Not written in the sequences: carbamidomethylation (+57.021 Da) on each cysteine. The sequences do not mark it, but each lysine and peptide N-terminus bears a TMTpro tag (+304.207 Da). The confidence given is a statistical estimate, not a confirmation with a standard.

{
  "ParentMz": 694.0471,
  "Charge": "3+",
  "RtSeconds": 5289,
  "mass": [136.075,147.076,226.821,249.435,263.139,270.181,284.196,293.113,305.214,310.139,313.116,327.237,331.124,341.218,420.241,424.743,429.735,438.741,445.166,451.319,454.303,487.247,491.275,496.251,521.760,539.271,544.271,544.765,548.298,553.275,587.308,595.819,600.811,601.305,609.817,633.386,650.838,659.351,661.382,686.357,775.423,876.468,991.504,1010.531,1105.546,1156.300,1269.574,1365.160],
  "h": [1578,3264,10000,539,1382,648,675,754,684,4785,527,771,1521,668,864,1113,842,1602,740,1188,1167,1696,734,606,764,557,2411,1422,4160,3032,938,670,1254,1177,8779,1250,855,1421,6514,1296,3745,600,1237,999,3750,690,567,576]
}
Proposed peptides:
* DAGINTDNIVALGLVYQ, 0.99
PTMs: only the fixed ones
Elemental formula: C86[13C]7H151N21[15N]2O30
Theoretical neutral mass: 2079.1173 Da
Error: +1.1 ppm
Matched intensity: 44%
Bond coverage: 10 of 16
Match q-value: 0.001
Measured neutral mass: 2079.119 Da
Order not fixed by the main ion series: I9-V15
Fragment annotation:
136.075 → imm(Y)
147.076 → y1
270.181 → internal GLV
284.196 → internal IVA
293.113 → y2-NH3
305.214 → intact tag
310.139 → y2
313.116 → internal NTD-H2O
331.124 → internal NTD
341.218 → internal VALG
420.241 → b1
445.166 → internal NTDN
491.275 → b2
548.298 → b3
633.386 → a4
661.382 → b4
775.423 → b5
876.468 → b6
991.504 → b7
1105.546 → b8

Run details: The digest was prepared with trypsin. The measurements were made on Orbitrap Fusion Lumos.